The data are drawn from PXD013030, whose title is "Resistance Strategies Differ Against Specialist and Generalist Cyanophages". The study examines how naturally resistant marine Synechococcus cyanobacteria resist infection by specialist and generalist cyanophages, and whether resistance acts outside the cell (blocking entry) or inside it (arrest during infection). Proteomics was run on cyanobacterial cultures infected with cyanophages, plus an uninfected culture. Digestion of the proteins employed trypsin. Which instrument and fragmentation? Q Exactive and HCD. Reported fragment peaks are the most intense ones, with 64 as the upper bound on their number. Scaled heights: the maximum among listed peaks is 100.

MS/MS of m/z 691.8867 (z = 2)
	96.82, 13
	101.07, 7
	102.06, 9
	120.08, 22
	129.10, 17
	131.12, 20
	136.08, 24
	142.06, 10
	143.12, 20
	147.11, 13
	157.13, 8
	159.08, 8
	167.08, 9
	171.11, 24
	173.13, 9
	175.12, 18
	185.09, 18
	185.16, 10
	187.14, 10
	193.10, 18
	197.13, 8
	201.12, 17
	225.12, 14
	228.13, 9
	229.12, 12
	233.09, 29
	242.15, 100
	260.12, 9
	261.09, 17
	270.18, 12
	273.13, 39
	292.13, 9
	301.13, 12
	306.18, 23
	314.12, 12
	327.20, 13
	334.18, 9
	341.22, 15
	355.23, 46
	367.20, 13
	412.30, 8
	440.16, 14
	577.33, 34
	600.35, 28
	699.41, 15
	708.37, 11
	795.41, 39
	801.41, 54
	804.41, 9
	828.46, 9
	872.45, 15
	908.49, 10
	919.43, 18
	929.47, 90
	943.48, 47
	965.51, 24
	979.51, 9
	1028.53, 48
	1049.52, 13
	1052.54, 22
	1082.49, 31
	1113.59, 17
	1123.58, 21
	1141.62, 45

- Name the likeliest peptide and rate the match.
  LQLVGAPELEGTR - 99%

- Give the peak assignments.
  242.15 b_2 | 929.47 y_9 | 801.41 y_7 | 1028.53 y_10 | 355.23 b_3 | 1141.62 y_11 | 175.12 y_1 | 341.22 int. QLV | 872.45 y_8 | 225.12 b_2-17 | 270.18 int. LVG | 102.06 immonium E | 228.13 int. VGA | 101.07 immonium Q
Another precursor seems to contribute: EMASGLSMPIGYK, charge 2, m/z 692.33; its peaks: 147.11 y_1 | 261.09 b_2 | 367.20 y_3 | 577.33 y_5 | 708.37 y_6 | 795.41 y_7 | 908.49 y_8 | 965.51 y_9 | 1052.54 y_10 | 1123.58 y_11